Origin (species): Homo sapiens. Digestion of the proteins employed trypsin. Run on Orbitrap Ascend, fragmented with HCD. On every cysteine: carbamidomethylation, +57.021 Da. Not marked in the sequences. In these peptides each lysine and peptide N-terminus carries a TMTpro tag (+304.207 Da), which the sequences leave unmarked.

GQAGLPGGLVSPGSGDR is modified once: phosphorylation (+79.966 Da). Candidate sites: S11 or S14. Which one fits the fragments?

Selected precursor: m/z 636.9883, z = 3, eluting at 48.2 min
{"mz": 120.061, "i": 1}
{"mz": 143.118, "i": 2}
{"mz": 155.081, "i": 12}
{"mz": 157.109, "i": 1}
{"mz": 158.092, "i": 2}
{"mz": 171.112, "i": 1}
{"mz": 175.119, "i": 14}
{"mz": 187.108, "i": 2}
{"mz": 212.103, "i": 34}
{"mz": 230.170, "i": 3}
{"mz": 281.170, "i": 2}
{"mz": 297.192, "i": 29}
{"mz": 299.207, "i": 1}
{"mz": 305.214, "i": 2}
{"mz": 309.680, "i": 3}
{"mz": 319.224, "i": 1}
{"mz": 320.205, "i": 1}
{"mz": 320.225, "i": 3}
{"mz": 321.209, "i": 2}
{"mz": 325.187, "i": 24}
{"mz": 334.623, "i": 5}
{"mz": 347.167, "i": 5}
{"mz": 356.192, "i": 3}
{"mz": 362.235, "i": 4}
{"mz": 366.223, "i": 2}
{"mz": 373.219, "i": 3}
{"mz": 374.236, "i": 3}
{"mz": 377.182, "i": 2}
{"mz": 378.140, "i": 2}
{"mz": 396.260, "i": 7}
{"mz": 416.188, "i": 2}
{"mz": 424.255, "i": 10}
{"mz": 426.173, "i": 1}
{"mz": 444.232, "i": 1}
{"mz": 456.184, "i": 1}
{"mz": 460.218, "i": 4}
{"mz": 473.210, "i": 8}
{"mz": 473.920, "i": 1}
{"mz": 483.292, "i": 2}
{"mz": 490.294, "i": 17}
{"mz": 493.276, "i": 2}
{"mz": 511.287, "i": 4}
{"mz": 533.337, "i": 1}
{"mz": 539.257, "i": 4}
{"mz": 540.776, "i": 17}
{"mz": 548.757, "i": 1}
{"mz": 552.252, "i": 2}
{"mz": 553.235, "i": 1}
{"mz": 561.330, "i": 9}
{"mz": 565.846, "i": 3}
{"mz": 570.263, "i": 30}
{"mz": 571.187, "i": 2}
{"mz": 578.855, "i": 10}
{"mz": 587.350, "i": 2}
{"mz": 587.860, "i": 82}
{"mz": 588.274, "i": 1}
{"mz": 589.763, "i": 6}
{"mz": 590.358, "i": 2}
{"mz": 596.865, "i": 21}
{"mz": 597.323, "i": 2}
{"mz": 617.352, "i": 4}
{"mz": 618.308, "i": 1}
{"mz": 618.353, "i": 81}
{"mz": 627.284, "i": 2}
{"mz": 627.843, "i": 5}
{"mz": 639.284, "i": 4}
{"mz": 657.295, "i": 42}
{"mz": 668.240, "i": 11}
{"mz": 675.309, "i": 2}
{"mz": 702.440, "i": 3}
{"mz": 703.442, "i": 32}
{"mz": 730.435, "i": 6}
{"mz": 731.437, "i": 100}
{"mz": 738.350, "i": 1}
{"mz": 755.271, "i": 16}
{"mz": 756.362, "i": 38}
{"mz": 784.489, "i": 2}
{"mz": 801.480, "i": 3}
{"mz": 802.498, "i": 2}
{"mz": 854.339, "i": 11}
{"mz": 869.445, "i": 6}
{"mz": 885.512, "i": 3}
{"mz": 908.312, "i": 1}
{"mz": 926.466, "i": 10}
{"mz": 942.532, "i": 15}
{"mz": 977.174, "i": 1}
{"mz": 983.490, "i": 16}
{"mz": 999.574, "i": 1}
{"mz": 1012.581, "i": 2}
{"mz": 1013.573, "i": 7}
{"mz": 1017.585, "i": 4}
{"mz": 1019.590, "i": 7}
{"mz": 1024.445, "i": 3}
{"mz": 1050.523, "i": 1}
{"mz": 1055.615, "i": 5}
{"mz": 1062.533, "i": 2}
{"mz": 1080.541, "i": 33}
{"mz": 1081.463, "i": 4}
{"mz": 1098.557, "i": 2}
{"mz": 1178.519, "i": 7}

The position is S14, as in GQAGLPGGLVSPGS(ph)GDR. The assignment to S14 agrees with y6++ at 334.623, y5 at 571.187 and y6 at 668.240, while the assignment to S11 does not.

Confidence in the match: secure
Labelled peaks: GL-CO internal 143.118 | PG internal 155.081 | y1-H2O 157.109 | y1-NH3 158.092 | GL internal 171.112 | y1 175.119 | VS internal 187.108 | PGG internal 212.103 | whole tag 305.214 | GLPG internal 325.187 | y6++ 334.623 | y3 347.167 | b1 362.235 | y7++ 378.140 | y4-H3PO4 416.188 | PGGLV internal 424.255 | y5-H3PO4 473.210 | b2 490.294 | PGGLVS internal 511.287 | a3 533.337 | y12-H3PO4++ 540.776 | b3 561.330 | y6-H3PO4 570.263 | y5 571.187 | y12++ 589.763 | a4 590.358 | y13-H3PO4++ 597.323 | b4 618.353 | y7-H3PO4 657.295 | y6 668.240 | a5 703.442 | b5 731.437 | y7 755.271 | y8-H3PO4 756.362 | y8 854.339 | y9-H3PO4 869.445 | b7 885.512 | y10-H3PO4 926.466 | b8 942.532 | y11-H3PO4 983.490 | y10 1024.445 | b9 1055.615 | y12-H3PO4 1080.541 | y11 1081.463 | y12 1178.519